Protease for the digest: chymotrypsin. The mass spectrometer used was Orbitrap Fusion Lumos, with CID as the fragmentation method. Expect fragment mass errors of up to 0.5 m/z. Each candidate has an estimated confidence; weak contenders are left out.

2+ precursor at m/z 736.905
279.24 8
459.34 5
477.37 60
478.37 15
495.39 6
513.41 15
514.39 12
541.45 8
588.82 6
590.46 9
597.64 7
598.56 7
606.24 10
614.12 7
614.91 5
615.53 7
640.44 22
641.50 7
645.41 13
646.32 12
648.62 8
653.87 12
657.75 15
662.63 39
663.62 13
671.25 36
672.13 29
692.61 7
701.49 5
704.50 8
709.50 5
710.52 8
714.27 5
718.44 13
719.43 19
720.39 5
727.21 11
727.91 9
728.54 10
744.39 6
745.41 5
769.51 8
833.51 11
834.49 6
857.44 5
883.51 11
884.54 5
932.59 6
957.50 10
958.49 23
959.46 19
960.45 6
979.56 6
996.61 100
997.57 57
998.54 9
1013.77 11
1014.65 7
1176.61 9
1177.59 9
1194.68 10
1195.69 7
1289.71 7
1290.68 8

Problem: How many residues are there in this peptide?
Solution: Length: 13 residues.

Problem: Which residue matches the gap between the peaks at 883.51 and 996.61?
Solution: The separation is 113.10, consistent with leucine or isoleucine (L/I) at residue mass 113.08.

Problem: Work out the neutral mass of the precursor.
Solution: First m/z − 1.00728, then × 2: 1471.795 Da.

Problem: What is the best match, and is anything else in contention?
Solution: LERAAVENLPTFL
Confidence in the match: high
Competing matches: n/a

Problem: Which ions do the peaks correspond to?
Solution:
m/z 279.24: y2
m/z 477.37: y4
m/z 590.46: y5
m/z 704.50: y6
m/z 833.51: y7
m/z 932.59: y8
m/z 541.45: b5
m/z 640.44: b6
m/z 769.51: b7
m/z 883.51: b8
m/z 996.61: b9
m/z 1194.68: b11
m/z 459.34: y4-H2O
m/z 979.56: b9-NH3
m/z 1176.61: b11-H2O
m/z 1177.59: b11-NH3
m/z 662.63: b12-H2O++
m/z 513.41: a5
m/z 671.25: b12++ or y12-H2O++
m/z 727.91: precursor-H2O++
m/z 478.37: y4 isotope
m/z 641.50: b6 isotope
m/z 834.49: y7 isotope
m/z 884.54: b8 isotope
m/z 997.57: b9 isotope
m/z 1195.69: b11 isotope

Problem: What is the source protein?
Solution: Importin subunit beta-1 (KPNB1, Q14974), residues 25 to 37.

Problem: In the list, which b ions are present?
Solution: b5, b6, b7, b8, b9 and b11.